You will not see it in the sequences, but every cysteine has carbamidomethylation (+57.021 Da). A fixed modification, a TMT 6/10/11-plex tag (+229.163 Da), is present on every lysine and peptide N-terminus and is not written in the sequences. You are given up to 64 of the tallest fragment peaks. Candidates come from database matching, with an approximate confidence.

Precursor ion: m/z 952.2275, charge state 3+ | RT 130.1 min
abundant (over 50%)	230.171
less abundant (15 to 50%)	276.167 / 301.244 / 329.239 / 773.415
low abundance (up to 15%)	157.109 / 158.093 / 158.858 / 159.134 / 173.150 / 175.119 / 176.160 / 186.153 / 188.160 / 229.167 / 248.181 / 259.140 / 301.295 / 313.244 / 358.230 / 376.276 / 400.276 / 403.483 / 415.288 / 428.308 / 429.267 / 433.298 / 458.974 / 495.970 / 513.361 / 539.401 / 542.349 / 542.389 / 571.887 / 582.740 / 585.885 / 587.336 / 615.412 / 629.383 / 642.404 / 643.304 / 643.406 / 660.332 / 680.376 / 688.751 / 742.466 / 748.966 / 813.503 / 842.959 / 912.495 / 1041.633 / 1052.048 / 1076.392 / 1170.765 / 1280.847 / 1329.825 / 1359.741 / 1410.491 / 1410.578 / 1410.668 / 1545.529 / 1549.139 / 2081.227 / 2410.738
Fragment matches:
- 175.119: y1 +R
- 276.167: y2 +T
- 660.332: y6
- 773.415: y7 +I
- 1359.741: y11
- 680.376: y11²⁺
- 842.959: y14²⁺ +PID
- 329.239: b1 +V
- 428.308: b2 +V
- 542.349: b3 +N
- 629.383: b4 +S
- 742.466: b5 +L
- 813.503: b6 +A
- 1170.765: b7 +K
- 585.885: b7²⁺
- 1041.633: b14²⁺
- 157.109: y1-H2O
- 158.093: y1-NH3
- 259.140: y2-NH3
- 643.304: y6-NH3
- 301.244: a1
- 415.288: internal-GK
- 542.389: internal-LAK
- 587.336: internal-DGKG
- 230.171: tag ion
Possible peptides: {"VVNSLAKPIDGKGDIPASETR": "99%"}
Mods: only the fixed ones; Calculated monoisotopic mass: 2853.6532 Da; Precursor error: +2.6 ppm; Bond coverage: 12 of 20; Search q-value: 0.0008; From protein: ATP synthase subunit alpha, chloroplastic (atpA, Q4G397); Neutral mass: 2853.661 Da; Stretches of unproven order: P8-D10, G11-D14, P16-E19

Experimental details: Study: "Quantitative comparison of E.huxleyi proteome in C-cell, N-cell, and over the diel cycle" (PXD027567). Sample source (organism): Emiliania huxleyi. The protease here was trypsin. Measured on Q Exactive HF (HCD).